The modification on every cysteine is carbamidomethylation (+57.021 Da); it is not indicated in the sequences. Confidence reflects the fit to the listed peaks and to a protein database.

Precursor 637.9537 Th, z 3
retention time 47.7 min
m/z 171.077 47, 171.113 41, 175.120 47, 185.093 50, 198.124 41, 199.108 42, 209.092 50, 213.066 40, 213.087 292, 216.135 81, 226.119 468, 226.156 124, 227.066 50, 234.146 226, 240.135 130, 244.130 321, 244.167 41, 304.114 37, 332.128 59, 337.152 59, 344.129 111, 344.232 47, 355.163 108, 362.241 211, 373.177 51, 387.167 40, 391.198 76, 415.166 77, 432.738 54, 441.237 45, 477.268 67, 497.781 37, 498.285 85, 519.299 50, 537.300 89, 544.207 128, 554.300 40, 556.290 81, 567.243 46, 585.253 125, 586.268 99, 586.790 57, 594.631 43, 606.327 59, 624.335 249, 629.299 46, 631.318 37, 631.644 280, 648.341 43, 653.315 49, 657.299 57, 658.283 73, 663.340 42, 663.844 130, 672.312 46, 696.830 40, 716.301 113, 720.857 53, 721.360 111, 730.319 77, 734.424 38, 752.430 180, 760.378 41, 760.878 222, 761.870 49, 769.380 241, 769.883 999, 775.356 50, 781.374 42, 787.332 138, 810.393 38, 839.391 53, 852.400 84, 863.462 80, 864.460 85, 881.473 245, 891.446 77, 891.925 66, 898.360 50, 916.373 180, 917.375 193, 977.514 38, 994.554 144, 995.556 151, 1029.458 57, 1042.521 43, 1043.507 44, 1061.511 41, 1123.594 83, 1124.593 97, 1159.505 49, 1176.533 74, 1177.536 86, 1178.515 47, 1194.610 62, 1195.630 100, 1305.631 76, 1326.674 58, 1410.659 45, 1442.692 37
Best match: QPS(+79.97)DVKGDDVQKSDSAR
Certainty: 90%
Modifications: phosphorylation on S3
Theoretical neutral mass: 1910.8371 Da
Precursor error: +1.1 ppm
Matched intensity: 9%
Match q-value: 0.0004
From protein: Lysine-specific demethylase 4D (Kdm4d, Q3U2K5)
Measured neutral mass: 1910.839 Da
Peak identities: y1 +R at 175.120, y6 at 663.340, y11 at 1177.536, y12 +K at 1305.631, y12++ at 653.315, y14++ +DV at 760.378, b2 +QP at 226.119, b2-NH3 at 209.092, a2 at 198.124

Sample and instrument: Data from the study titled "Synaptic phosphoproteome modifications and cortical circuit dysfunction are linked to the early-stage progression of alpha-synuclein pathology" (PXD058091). The sample analysed here came from Mus musculus. Sample details: strain: C57; material: sensorimotor cortex homogenate; treatment: alpha-synuclein preformed fibrils; time: 3 months post-injection; extract: phosphopeptide enrichment (PolyMAC). Proteolytic enzyme: trypsin. Tandem mass spectra were obtained on Orbitrap Fusion Lumos by means of HCD fragmentation.